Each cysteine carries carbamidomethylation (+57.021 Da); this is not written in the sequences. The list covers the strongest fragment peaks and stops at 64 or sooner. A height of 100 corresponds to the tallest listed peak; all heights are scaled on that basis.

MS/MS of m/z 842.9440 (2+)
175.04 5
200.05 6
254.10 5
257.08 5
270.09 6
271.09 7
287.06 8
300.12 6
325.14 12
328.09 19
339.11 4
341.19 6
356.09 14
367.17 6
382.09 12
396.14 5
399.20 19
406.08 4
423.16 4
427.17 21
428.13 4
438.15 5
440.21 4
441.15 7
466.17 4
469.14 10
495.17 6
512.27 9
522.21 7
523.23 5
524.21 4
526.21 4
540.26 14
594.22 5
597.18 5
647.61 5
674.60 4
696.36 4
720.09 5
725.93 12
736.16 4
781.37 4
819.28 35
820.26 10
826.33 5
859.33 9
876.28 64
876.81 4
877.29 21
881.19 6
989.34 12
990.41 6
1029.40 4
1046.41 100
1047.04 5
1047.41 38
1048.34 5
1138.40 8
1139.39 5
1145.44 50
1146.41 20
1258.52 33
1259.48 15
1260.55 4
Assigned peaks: y1 175.04; b3 200.05; b4 271.09; a5 300.12; b5 328.09; a6 399.20; b6 427.17; b6 iso1 428.13; y10++ 495.17; a7 512.27; b7-H2O 522.21; b7 540.26; y5 594.22; b9 696.36; a10 781.37; y8 819.28; y8 iso1 820.26; y9-NH3 859.33; y9 876.28; y10 989.34; y10 iso1 990.41; y11-NH3 1029.40; y11 1046.41; y12 1145.44; y12 iso1 1146.41; y13 1258.52; y13 iso1 1259.48
Possible peptides: {"AGAAGVLVGIGPGAACTSR": 0.99}
Calculated monoisotopic mass: 1683.8726 Da; Mass error: +0.5 ppm; Backbone bonds with an ion: 11 of 18; From protein: IMP dehydrogenase subunit (Tery_3306, Q10ZB2); Position in protein: 39-57; Neutral mass: 1683.873 Da

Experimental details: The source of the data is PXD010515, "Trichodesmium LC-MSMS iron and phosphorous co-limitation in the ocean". Organism of origin: Trichodesmium erythraeum IMS101. Sample details: strain: IMS101. Digestion of the proteins employed trypsin. MS instrument: Orbitrap Fusion. Fragments were measured at unit resolution, so match them within 0.5 m/z.